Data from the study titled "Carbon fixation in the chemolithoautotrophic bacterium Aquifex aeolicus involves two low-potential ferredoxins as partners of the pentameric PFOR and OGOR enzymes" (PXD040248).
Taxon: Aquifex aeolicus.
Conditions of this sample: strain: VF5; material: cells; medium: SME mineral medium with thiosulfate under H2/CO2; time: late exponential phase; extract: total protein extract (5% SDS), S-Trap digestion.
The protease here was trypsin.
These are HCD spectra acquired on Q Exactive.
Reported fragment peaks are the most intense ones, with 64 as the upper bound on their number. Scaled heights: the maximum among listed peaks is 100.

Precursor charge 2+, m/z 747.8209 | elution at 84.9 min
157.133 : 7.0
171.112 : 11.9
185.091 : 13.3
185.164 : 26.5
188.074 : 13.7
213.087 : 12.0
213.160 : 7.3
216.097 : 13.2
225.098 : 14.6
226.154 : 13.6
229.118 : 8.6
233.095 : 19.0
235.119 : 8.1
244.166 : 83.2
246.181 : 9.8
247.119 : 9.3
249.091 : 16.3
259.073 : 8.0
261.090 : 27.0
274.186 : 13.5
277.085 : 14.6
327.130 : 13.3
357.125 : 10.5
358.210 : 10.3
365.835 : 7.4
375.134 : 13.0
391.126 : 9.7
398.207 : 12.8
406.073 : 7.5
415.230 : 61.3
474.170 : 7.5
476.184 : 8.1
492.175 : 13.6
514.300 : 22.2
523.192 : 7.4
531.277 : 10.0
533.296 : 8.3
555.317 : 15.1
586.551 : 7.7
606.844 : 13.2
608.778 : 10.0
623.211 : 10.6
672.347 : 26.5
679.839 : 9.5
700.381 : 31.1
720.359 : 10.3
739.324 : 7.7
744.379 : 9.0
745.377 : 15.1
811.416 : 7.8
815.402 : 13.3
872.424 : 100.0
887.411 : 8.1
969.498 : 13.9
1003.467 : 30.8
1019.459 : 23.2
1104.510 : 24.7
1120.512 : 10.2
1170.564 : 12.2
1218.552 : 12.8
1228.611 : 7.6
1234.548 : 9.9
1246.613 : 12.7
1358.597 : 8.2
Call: M(ox)ENTMGDWVGNPK (95%)
Chemical formula: C62H95N17O22S2; Precursor error: -0.4 ppm; From protein: Outer membrane protein c (oprC, O66812); Residues: 455-467; Order taken from the database: M1-E2, P12-K13
Peak identities:
  872.424 y8+
  244.166 y2+
  415.230 y4+
  700.381 y6+
  1003.467 y9+
  1104.510 y10+
  514.300 y5+
  233.095 internal TM
  249.091 a2+
  277.085 b2+
  226.154 y2-H2O+
  492.175 b4+
  815.402 y7+
  327.130 b3-CH4SO+
  216.097 internal NT
  398.207 y4-NH3+
  1218.552 y11+
  213.087 b2-CH4SO+
  623.211 b5+
  358.210 y3+
  391.126 b3+
  476.184 internal ENTM
  259.073 b2-H2O+
  474.170 b4-H2O+